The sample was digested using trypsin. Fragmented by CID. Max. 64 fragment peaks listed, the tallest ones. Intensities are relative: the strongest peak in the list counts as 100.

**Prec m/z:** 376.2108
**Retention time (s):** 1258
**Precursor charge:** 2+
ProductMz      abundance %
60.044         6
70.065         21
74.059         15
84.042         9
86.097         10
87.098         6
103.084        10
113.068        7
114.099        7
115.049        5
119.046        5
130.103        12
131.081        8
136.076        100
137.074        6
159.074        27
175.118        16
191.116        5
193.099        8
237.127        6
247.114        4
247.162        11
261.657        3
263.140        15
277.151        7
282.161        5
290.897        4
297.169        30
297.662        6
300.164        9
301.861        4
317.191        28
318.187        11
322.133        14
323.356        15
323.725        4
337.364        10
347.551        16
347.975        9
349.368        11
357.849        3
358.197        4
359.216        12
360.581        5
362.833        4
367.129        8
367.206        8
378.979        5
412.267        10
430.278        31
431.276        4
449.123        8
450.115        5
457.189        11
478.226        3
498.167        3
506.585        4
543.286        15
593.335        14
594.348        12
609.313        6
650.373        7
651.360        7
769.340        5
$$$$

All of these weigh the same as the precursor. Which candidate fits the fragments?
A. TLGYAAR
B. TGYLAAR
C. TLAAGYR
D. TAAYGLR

Best fit: B
The b and y ions that match come to 3 for A, 7 for B, 2 for C and 2 for D.

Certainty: 98%
Interpreted peaks:
m/z 74.059: a1
m/z 86.097: immonium L/I
m/z 131.081: a2
m/z 136.076: immonium Y
m/z 159.074: b2
m/z 175.118: y1
m/z 277.151: int YL
m/z 297.169: y5^2
m/z 300.164: y3-NH3
m/z 317.191: y3
m/z 322.133: b3
m/z 367.206: prec-H2O^2
m/z 430.278: y4
m/z 593.335: y5
m/z 650.373: y6